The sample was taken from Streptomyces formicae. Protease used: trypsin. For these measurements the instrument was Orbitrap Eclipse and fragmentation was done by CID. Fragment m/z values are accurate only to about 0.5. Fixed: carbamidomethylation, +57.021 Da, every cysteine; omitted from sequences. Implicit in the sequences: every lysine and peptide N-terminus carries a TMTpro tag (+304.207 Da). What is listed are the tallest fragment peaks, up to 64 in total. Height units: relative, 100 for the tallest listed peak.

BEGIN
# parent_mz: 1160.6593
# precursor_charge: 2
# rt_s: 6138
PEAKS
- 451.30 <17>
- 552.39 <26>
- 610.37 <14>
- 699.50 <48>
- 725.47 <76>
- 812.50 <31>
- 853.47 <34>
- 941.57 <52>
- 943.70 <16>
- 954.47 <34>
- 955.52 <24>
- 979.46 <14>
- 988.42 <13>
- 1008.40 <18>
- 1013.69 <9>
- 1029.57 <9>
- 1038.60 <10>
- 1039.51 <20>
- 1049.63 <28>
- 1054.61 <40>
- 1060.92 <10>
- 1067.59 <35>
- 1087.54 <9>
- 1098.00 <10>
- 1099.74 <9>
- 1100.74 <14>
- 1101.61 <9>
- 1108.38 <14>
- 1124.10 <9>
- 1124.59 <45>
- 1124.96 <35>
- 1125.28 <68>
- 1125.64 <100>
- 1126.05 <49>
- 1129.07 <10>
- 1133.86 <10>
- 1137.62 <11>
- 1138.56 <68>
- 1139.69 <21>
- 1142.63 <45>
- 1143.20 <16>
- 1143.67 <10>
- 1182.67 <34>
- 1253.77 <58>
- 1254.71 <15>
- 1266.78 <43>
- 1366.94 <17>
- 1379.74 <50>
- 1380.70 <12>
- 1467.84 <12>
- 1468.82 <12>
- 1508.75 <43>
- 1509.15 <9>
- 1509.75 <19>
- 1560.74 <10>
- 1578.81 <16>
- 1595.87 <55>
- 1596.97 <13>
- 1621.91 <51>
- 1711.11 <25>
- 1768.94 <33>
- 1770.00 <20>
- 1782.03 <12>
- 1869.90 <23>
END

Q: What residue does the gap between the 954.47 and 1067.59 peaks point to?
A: The distance between the peaks is 113.12, which fits the residue mass of leucine or isoleucine (L/I), 113.08.

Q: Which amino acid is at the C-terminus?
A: K = lysine.

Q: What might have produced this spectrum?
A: SFADQTLAQIELFTK
Assignment confidence: 0.99
Close rivals: none found

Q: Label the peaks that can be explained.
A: 725.47 b4, 1138.56 b8, 1253.77 y8, 1595.87 y11, 941.57 y5, 1621.91 b12, 1379.74 b10, 699.50 y3, 1266.78 b9, 1508.75 b11, 1054.61 y6, 1067.59 b7, 853.47 b5, 1182.67 y7, 954.47 b6, 1768.94 b13, 812.50 y4, 1049.63 b7-H2O, 552.39 y2, 955.52 b6 isotope, 1869.90 b14, 1139.69 b8 isotope, 1770.00 b13 isotope, 451.30 y1, 1366.94 y9, 1578.81 y11-NH3, 1254.71 y8 isotope, 610.37 b3, 1596.97 y11 isotope, 1467.84 y10, 1782.03 y13, 1468.82 y10 isotope, 1380.70 b10 isotope

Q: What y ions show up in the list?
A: y1, y2, y3, y4, y5, y6, y7, y8, y9, y10, y11 and y13.